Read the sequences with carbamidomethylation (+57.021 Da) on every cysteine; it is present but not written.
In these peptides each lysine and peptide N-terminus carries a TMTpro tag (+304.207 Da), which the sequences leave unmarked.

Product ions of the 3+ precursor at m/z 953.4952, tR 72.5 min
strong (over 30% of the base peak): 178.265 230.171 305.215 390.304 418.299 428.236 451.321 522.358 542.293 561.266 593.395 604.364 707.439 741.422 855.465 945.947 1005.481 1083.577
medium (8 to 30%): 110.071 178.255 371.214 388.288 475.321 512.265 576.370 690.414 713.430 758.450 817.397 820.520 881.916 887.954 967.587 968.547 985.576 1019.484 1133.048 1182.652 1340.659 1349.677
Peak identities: y1 +K = 451.321, y2 +A = 522.358, b1 +L = 418.299, b2 +G = 475.321, b3 +E = 604.364, b4 +H = 741.422, b4^2 = 371.214, b5 +N = 855.465, b5^2 = 428.236, b6 +I = 968.547, a1 = 390.304, a3 = 576.370, a4 = 713.430, immonium H = 110.071, tag ion = 305.215
Assignment: LGEHNINVLEGNEQFVNSAK with a calcium ion in place of two protons (+37.947 Da); the site is not settled, probability 40%; something else, probability 60%
Observed mass: 2857.464 Da

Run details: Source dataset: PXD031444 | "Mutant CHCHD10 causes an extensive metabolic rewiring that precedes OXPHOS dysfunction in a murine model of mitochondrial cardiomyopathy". In terms of species, the sample is from Mus musculus. Experimental condition: material: heart. The digest was prepared with trypsin. Spectra were recorded on Orbitrap Fusion Lumos using HCD fragmentation.